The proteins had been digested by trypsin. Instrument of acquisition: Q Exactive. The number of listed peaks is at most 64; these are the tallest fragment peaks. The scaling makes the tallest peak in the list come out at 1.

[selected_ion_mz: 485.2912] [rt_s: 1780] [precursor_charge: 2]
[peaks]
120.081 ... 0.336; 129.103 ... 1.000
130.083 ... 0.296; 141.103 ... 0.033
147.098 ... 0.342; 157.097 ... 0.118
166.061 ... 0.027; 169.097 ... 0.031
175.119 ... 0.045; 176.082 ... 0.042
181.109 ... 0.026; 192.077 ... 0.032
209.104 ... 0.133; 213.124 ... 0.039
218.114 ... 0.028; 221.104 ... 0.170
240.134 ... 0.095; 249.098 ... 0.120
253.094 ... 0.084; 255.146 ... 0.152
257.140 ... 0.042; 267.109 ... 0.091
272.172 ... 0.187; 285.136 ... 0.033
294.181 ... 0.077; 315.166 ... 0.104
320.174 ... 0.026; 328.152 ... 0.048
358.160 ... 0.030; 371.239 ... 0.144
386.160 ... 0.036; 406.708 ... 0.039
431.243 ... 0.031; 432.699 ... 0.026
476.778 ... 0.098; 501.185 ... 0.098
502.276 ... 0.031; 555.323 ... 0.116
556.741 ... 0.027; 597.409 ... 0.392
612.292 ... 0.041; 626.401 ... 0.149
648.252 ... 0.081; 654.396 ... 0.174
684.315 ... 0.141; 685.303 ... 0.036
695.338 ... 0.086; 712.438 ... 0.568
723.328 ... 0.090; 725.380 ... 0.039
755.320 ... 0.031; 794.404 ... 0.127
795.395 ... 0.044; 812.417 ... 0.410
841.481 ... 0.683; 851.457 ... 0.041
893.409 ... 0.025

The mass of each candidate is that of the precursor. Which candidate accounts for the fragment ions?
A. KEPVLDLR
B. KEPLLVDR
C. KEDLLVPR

The answer is C. Tally of matched b and y ions: 3 for A, 3 for B and 6 for C.

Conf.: almost certain, 99%
Fragment ions:
841.481  y(7)
712.438  y(6)
597.409  y(5)
272.172  y(2)
255.146  y(2)-NH3
371.239  y(3)
476.778  p-NH3++
240.134  b(2)-H2O
175.119  y(1)
358.160  EDL internal